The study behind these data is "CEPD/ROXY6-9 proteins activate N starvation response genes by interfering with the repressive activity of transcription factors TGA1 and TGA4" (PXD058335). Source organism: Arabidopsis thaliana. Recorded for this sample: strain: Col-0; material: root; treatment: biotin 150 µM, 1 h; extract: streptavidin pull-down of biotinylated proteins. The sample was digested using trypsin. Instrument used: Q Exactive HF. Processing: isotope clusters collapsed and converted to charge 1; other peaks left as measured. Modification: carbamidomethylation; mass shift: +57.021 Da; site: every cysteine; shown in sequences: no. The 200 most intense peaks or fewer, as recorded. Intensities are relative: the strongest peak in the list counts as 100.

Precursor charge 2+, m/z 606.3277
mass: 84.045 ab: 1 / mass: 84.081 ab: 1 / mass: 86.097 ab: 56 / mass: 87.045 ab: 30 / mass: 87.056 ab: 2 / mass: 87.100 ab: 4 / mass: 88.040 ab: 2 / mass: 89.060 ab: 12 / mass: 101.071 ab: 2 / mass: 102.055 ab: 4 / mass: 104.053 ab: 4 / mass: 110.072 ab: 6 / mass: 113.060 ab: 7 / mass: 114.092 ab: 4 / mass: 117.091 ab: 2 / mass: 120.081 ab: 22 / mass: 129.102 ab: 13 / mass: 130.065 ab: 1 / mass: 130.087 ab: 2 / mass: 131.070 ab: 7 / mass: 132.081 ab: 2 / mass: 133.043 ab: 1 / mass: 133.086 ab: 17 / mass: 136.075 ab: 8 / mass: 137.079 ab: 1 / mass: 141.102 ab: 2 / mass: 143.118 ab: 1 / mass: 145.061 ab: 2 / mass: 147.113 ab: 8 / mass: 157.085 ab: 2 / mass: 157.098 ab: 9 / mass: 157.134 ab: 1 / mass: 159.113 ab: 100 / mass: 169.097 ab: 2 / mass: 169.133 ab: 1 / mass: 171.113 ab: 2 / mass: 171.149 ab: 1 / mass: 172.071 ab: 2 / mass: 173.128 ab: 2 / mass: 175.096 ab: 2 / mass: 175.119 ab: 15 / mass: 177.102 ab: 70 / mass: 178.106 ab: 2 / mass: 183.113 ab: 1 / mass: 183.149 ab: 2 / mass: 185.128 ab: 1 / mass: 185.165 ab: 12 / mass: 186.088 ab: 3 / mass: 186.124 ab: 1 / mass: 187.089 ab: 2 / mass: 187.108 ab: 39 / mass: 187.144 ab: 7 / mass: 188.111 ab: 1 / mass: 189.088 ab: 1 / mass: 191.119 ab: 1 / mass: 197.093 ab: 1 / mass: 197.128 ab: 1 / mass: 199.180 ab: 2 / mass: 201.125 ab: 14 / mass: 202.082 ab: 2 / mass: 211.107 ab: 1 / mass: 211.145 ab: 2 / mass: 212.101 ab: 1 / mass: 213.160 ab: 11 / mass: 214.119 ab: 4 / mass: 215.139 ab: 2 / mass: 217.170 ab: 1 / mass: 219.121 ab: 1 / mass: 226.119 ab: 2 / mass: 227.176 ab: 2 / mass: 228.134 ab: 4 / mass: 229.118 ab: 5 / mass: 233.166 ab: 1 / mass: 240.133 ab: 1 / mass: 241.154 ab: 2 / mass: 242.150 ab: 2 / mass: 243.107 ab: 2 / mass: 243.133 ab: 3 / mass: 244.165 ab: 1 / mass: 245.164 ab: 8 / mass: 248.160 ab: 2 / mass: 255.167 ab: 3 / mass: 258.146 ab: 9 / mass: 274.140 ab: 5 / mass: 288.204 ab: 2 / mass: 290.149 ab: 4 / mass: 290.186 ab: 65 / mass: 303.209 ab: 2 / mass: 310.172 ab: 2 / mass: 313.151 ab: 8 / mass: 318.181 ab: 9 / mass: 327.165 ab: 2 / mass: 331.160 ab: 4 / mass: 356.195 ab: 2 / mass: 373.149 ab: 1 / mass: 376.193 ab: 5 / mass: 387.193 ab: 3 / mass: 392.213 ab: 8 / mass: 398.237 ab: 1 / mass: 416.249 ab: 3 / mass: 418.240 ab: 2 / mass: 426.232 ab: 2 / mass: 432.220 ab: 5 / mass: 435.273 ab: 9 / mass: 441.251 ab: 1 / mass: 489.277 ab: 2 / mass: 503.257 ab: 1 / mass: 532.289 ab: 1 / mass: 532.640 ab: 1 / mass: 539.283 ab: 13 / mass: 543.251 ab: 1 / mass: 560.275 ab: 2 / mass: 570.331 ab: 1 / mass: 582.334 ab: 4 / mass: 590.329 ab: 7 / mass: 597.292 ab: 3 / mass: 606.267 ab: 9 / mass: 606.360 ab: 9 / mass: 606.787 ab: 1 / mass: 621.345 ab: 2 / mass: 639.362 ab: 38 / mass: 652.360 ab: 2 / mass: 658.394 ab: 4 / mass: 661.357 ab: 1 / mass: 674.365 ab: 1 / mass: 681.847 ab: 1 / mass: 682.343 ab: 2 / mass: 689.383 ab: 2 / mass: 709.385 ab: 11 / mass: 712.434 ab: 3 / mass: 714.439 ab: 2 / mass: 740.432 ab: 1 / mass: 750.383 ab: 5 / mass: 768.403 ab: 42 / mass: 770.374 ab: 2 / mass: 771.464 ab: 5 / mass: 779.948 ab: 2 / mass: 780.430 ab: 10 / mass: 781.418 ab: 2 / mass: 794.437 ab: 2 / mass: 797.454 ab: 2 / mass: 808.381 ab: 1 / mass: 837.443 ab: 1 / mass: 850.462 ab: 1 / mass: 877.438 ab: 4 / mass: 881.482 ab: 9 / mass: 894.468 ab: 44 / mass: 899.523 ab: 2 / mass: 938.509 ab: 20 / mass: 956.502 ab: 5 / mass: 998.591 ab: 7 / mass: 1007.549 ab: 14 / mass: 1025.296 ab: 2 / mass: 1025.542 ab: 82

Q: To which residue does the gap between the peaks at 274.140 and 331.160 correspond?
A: It works out to 57.020, which fits glycine (G) (residue mass 57.021).

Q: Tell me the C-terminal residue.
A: Arginine (R).

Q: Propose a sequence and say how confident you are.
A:
- SVSGLEGFFLR (confidence 99%)

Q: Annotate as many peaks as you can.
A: 175.119 y1, 288.204 y2, 435.273 y3, 582.334 y4, 639.362 y5, 768.403 y6, 881.482 y7, 441.251 y7(2+), 938.509 y8, 1025.542 y9, 187.108 b2, 274.140 b3, 331.160 b4, 418.240 y3-NH3, 750.383 y6-H2O, 376.193 y6-NH3(2+), 169.097 b2-H2O, 313.151 b4-H2O, 426.232 b5-H2O, 159.113 a2, 143.118 internal GL-CO, 145.061 internal SG, 171.113 internal GL, 215.139 internal LE-CO, 240.133 internal SGL-H2O, 243.133 internal LE, 258.146 internal SGL, 84.045 imm. E-H2O, 86.097 imm. L/I, 102.055 imm. E, 120.081 imm. F, 87.100 imm. L/I isotope, 188.111 b2 isotope

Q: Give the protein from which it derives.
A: (thale cress) hypothetical protein (AT9943_LOCUS21198, A0A7G2FFJ2), residues 696 to 706; number of other genes with the same peptide: 3.

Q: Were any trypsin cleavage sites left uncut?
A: No missed sites.

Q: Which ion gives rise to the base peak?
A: The ion a2 accounts for m/z 159.113: the first 2 residues (SV), charge 1+, minus CO.

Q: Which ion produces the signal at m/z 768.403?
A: Ion: y6. m/z: 768.403. Corresponds to the last 6 residues (EGFFLR), charge 1+.